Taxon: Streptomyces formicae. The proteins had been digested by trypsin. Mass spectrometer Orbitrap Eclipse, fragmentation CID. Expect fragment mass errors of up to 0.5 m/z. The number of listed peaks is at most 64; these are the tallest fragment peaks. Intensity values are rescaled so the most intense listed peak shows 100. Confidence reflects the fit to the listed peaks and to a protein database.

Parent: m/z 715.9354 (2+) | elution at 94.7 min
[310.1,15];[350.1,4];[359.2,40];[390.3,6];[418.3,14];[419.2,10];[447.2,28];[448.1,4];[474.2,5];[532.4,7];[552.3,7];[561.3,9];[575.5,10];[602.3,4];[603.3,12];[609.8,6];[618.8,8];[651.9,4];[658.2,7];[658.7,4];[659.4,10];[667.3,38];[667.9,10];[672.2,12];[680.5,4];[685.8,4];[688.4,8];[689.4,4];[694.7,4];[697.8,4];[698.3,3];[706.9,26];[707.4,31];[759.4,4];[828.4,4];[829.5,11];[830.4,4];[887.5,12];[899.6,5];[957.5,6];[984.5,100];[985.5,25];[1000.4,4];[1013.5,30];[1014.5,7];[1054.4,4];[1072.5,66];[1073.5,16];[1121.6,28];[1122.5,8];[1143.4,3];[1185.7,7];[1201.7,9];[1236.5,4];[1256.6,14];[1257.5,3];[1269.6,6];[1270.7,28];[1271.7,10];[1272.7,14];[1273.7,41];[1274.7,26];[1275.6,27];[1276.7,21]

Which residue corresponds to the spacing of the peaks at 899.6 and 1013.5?
The gap equals 113.9 and corresponds to asparagine (N), which has a residue mass of 114.0.

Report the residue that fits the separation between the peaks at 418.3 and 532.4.
Between the peaks lies a gap of 114.1, matching asparagine (N), for which the residue mass is 114.0.

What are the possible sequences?
1. [+304.2071]-INALLQDIAR, probability 0.99

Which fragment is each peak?
y3 359.2
a1 390.3
b1 418.3
y4 474.2
b2 532.4
y5 602.3
b3 603.3
a4 688.4
precursor-H2O++ 707.4
y7 828.4
b5 829.5
b5 isotope 830.4
y8 899.6
b6 957.5
y9 1013.5
y9 isotope 1014.5
b7 1072.5
b7 isotope 1073.5
b8 1185.7
b9 1256.6
b9 isotope 1257.5

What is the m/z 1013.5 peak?
m/z 1013.5 is assigned as y9, that is, the last 9 residues (NALLQDIAR), charge 1+.